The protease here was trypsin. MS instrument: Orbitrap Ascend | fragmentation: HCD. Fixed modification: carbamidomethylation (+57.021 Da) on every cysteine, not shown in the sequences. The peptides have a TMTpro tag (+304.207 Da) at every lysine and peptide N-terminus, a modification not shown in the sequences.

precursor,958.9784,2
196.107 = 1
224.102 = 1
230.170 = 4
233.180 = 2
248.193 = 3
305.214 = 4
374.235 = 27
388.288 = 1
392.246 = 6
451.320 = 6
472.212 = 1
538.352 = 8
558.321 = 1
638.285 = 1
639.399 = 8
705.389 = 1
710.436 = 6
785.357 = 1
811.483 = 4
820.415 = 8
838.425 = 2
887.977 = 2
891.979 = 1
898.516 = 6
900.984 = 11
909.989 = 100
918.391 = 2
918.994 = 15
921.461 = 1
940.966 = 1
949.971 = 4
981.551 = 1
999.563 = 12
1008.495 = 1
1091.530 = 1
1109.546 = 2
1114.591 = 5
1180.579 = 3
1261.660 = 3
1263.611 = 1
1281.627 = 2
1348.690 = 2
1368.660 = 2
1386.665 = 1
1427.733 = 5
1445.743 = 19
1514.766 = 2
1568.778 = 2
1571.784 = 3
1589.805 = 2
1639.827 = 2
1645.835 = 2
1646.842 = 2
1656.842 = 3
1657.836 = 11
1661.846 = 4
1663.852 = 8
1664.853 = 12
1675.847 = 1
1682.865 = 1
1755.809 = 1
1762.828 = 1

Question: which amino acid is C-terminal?
K, lysine.

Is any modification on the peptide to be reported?
Modified: yes (phosphorylation on S1).

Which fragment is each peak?
451.320 -> y1 +K, 538.352 -> y2 +S, 639.399 -> y3 +T, 710.436 -> y4 +A, 811.483 -> y5 +T, 898.516 -> y6 +S, 999.563 -> y7 +T, 1114.591 -> y8 +D, 1261.660 -> y9 +F, 1348.690 -> y10 +S, 1445.743 -> y11 +P, 472.212 -> b1 +S(+79.97), 918.391 -> b5, 981.551 -> y7-H2O, 1427.733 -> y11-H2O, 558.321 -> b3-H3PO4, 638.285 -> b3-H2O, 705.389 -> b4-H3PO4, 785.357 -> b4-H2O, 820.415 -> b5-H3PO4, 921.461 -> b6-H3PO4, 1008.495 -> b7-H3PO4, 1109.546 -> b8-H3PO4, 1180.579 -> b9-H3PO4, 1281.627 -> b10-H3PO4, 1368.660 -> b11-H3PO4, 909.989 -> precursor-H3PO4^2, 949.971 -> precursor-H2O^2, 305.214 -> intact tag

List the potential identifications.
S(+79.97)PSFDTSTATSK [secure, 99%]

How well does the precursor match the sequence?
Expected m/z 958.9785; deviation -0.1 ppm.